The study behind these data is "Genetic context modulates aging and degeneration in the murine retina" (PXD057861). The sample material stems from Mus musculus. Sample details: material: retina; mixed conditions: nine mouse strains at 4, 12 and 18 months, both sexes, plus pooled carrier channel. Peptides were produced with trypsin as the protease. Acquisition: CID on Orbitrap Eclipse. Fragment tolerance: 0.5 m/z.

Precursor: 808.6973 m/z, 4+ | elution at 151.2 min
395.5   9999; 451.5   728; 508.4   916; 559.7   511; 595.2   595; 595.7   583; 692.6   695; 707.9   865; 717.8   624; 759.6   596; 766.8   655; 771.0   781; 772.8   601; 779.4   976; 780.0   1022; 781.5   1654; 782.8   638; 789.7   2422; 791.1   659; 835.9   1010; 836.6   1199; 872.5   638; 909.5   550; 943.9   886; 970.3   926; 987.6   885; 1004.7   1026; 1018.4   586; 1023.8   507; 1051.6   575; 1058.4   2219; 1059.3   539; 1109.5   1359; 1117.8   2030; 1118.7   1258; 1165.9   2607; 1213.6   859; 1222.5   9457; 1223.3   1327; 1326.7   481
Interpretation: (+304.21)-AEVLDDGLPEDVLFGNLDLLPPSGK(+304.21)
P(correct): 90%
Modifications: a TMTpro tag on the N-terminus and a TMTpro tag on K25 | Elemental formula: C134[13C]14H237N29[15N]4O46 | Calculated mass: 3230.7572 Da | Error: +0.9 ppm | Matched intensity: 71% | Bond coverage: 13 of 24 | Species: Mus musculus | Observed mass: 3230.760 Da | Stretches of unproven order: A1-L4, D5-G7, P9-V12, F14-L17
Peak identities:
y5++	395.5
b20++	1222.5
b19++	1165.9
y5	789.7
y17++	1058.4
b8	1117.8
y12++	781.5
b18++	1109.5
b8 M+1	1118.7
b7	1004.7
b13++	835.9
b12++	779.4
y2	508.4
y1	451.5
y4	692.6
b4	717.8
y3	595.7
b17++	1051.6